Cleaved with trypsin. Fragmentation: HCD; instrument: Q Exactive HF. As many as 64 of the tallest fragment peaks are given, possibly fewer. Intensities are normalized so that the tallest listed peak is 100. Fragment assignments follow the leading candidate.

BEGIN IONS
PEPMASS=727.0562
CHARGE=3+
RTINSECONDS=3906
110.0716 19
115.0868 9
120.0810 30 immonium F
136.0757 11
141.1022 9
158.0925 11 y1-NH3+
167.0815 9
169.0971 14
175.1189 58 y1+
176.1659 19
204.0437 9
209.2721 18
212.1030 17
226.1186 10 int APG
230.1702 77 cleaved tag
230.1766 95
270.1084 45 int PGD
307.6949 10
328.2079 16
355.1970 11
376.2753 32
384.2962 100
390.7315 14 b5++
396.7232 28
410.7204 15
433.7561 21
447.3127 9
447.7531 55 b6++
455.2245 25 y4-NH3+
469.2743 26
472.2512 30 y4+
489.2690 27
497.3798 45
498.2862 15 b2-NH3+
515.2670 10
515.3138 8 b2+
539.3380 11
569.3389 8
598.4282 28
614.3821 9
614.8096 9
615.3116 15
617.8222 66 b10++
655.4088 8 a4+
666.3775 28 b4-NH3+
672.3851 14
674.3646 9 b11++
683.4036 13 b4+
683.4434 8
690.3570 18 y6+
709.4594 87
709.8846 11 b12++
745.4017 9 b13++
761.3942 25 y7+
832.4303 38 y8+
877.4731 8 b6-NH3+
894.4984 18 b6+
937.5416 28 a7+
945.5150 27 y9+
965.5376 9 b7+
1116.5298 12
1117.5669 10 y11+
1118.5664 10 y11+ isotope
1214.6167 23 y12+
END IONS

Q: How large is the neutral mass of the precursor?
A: A neutral mass of 2178.147 Da follows from (m/z − 1.00728) × 3.

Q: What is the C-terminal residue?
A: Arginine, symbol R.

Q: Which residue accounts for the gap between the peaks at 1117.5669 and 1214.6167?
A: The distance between the peaks is 97.0498, which fits the residue mass of proline (P), 97.0528.

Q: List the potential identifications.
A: (+229.16)-REPAPNAPGDIAAAFPAER
Reliability: high

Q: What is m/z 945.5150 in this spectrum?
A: m/z 945.5150 is y9+: the last 9 residues (IAAAFPAER), charge 1+.

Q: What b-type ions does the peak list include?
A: b2, b4, b5, b6, b7, b10, b11, b12 and b13.

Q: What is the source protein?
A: Transforming acidic coiled-coil-containing protein 2 (TACC2, O95359), residues 140 to 158.